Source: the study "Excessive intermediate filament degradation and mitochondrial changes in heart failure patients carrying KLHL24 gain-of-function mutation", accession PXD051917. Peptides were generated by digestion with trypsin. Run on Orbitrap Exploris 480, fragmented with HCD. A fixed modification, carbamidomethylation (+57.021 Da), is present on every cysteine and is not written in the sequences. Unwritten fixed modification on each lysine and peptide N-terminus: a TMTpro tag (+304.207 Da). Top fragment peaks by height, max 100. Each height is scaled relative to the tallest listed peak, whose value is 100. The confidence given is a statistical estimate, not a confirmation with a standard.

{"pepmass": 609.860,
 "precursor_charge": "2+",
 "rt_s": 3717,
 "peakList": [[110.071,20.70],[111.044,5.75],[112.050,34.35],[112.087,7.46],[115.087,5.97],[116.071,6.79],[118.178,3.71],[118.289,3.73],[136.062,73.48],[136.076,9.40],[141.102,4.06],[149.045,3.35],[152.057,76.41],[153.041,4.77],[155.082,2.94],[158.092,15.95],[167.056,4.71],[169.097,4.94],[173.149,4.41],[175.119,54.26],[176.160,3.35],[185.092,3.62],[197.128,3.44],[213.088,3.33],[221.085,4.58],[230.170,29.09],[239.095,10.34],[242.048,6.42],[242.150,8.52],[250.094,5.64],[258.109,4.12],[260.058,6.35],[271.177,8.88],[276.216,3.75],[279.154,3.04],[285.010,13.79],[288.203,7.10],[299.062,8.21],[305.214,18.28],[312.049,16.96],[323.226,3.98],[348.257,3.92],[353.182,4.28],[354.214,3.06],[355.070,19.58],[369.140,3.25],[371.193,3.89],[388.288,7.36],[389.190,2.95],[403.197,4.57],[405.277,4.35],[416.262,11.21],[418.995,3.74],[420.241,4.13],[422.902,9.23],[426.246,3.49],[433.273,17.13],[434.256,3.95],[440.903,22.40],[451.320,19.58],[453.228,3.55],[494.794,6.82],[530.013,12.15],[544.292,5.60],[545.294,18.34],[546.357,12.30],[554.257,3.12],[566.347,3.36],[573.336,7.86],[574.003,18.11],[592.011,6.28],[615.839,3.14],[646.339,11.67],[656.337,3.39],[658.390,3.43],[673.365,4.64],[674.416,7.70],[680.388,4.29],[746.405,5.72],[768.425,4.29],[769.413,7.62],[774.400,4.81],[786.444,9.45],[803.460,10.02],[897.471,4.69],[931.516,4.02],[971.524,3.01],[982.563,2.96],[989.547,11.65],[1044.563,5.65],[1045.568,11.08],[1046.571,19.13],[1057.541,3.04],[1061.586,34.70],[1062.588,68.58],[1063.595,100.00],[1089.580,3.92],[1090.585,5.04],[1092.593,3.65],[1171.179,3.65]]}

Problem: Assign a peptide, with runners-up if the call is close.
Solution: QLQEQIR - 0.85; or QLQEQLR - 0.10
These differ only by I and L, which have the same mass.

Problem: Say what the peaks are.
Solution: 112.087 -> immonium R-NH3 | 158.092 -> y1-NH3 | 175.119 -> y1 | 271.177 -> y2-NH3 | 288.203 -> y2 | 305.214 -> tag ion | 405.277 -> a1 | 416.262 -> y3 | 433.273 -> b1 | 546.357 -> b2 | 656.337 -> y5-NH3 | 673.365 -> y5 | 674.416 -> b3 | 769.413 -> y6-NH3 | 786.444 -> y6 | 803.460 -> b4 | 931.516 -> b5